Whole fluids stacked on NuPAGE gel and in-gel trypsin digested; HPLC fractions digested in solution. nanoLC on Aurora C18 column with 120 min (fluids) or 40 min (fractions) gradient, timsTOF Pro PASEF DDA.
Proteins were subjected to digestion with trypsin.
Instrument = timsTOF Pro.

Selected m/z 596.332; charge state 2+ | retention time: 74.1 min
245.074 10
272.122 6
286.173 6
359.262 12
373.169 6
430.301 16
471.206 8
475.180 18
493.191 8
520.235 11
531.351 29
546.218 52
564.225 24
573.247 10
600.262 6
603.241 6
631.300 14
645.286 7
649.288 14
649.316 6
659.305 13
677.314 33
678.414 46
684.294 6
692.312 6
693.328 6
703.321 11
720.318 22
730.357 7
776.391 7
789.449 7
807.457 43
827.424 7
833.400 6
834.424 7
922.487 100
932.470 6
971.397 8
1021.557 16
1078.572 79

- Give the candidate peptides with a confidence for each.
  IGVDEFTALVK
Match confidence: 0.99
Not ruled out: nothing close

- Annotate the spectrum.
  - internal-DE, 245.074
- internal-GVD, 272.122
- internal-TAL, 286.173
- y3, 359.262
- y4, 430.301
- internal-DEFT, 493.191
- y5, 531.351
- y6, 678.414
- y7-H2O, 789.449
- y7, 807.457
- b8, 833.400
- y8, 922.487
- y9, 1021.557
- y10, 1078.572

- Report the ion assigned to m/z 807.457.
  m/z 807.457: y7, the last 7 residues (EFTALVK), charge 1+.

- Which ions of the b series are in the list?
  b8.

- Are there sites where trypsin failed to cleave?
  Zero.